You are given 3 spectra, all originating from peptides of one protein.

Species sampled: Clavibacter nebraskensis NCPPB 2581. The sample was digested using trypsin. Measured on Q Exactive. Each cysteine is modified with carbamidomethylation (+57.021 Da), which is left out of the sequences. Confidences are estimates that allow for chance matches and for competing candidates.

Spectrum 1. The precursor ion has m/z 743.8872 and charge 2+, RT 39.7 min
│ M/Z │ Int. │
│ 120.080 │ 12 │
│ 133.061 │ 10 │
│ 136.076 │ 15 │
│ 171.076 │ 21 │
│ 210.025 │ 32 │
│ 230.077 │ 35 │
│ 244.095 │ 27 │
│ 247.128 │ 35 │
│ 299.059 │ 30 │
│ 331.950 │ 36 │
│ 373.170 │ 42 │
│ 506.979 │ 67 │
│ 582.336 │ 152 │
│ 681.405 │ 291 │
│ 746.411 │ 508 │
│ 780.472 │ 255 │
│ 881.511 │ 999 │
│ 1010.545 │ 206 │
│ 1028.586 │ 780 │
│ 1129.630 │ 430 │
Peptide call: GGDQTFTVVANHLK
Match probability: 0.99
Identified fragments:
582.336 y5
681.405 y6
780.472 y7
1028.586 y9
1129.630 y10
230.077 b3
244.095 internal DQ
120.080 imm(F)

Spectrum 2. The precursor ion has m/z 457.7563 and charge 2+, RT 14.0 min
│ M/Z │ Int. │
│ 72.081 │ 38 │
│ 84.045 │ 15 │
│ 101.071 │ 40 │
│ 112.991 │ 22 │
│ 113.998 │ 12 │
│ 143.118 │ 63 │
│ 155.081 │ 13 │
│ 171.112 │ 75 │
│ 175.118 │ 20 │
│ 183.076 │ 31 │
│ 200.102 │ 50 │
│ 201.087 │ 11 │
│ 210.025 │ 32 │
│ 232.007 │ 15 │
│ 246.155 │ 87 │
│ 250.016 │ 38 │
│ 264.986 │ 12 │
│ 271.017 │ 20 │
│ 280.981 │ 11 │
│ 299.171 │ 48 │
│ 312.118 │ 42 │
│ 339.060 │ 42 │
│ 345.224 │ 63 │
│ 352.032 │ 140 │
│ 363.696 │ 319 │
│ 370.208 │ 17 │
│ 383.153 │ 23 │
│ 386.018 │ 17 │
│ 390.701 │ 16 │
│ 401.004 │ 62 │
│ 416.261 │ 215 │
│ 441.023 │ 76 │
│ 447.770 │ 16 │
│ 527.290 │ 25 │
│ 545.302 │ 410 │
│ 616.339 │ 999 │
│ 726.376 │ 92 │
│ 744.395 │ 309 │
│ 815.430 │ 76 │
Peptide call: VAQAEAVAR
Match probability: 0.99
Identified fragments:
175.118 y1
246.155 y2
345.224 y3
416.261 y4
545.302 y5
616.339 y6
744.395 y7
815.430 y8
171.112 b2
299.171 b3
370.208 b4
527.290 y5-18
363.696 y7-18(2+)
143.118 a2
183.076 internal AE-18
200.102 internal AQ
201.087 internal AE
72.081 imm(V)
84.045 imm(E-18)
101.071 imm(Q)

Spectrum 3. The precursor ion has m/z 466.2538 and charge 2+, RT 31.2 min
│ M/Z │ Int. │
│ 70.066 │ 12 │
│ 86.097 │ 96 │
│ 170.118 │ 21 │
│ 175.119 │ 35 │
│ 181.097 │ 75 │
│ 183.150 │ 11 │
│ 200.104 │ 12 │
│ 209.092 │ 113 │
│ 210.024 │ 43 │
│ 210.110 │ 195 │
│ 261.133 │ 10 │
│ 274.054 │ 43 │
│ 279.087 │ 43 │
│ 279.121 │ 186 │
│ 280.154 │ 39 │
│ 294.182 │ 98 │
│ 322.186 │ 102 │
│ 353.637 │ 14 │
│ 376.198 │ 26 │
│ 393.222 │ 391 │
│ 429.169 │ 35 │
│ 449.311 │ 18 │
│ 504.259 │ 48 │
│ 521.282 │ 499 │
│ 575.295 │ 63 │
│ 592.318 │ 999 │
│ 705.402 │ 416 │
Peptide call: EPIAQAFR
Match probability: 0.99
Identified fragments:
175.119 y1
322.186 y2
393.222 y3
521.282 y4
592.318 y5
705.402 y6
376.198 y3-17
504.259 y4-17
575.295 y5-17
209.092 b2-18
200.104 internal AQ
70.066 imm(P)
86.097 imm(L/I)

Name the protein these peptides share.
Extracellular nuclease (CMN_00751, A0AAI9EJP9).

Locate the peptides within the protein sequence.
EPIAQAFR (450-457), GGDQTFTVVANHLK (458-471), VAQAEAVAR (492-500).

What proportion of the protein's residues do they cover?
The protein has 715 residues and they cover 31 of them (4%).